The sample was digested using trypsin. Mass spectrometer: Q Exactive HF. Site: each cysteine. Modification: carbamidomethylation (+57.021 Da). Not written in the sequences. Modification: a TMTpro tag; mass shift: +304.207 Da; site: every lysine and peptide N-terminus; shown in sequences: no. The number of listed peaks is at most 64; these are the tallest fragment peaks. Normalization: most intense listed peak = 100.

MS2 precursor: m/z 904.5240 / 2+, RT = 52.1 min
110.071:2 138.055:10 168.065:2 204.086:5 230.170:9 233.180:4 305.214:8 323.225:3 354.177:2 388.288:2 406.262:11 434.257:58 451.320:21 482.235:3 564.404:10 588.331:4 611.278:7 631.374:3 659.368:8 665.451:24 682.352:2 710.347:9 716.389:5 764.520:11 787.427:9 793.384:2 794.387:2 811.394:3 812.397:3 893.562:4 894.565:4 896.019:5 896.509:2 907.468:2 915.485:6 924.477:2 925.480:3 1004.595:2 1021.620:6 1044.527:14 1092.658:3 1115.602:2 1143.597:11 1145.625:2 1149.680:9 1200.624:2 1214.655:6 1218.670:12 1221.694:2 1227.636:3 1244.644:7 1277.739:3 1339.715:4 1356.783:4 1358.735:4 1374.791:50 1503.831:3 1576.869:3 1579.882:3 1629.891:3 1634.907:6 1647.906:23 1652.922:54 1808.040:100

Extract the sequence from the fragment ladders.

Precursor: m/z 904.5240; charge: 2+; neutral mass: 1807.033 Da.

The y ions, taken from the C-terminus, build up from water plus a proton (19.018):
y1 451.320: +432.302 = K(+304.21)
y2 564.404: +113.084 = L/I
y3 665.451: +101.047 = T
y4 764.520: +99.069 = V
y5 893.562: +129.042 = E
y6 1021.620: +128.058 = Q
y7 1092.658: +71.038 = A
y8 1149.680: +57.022 = G
y ion 1277.739: +128.059 = a gap that may be Q, or A + G (this step gives no order)
y ion 1374.791: +97.052 = P
Remaining mass between the last y ion and MH+: 433.25 = E with the terminal +304.21

b ions, from the N-terminus, starting at a proton (1.007):
b1 434.257: +433.250 = E with the terminal +304.21
b3 588.331: +154.074 = a gap that may be G + P (this step gives no order)
b4 659.368: +71.037 = A
b5 716.389: +57.021 = G
b6 787.427: +71.038 = A
b7 915.485: +128.058 = Q
b8 1044.527: +129.042 = E
b9 1143.597: +99.070 = V
b10 1244.644: +101.047 = T
From the last b ion to the whole peptide (MH+ - H2O): 545.39 = a gap that may be K(+304.21) + L/I (this step gives no order)

From b 588.331, y 1277.739 and the neutral mass: 57.02 = G

Peptide matched to the spectrum: EPGAGAQEVTLK, computed mass 1807.034 Da. The mass differences alone cannot distinguish L from I.

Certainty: 0.99
Peak assignments:
precursor 1808.040
b1 434.257
y11 1374.791
y3 665.451
y1 451.320
b8 1044.527
b9 1143.597
y4 764.520
a1 406.262
y2 564.404
b6 787.427
y8 1149.680
b4 659.368
whole tag 305.214
b10 1244.644
y6 1021.620
b7 915.485
b5 716.389
y5 M+1 894.565
y5 893.562
b3 588.331
y11-18 1356.783
b11-18 1339.715
y7 1092.658
int. PGAGAQ 482.235
a4 631.374
y10 1277.739
int. PGAGA 354.177
y6-17 1004.595
a9 1115.602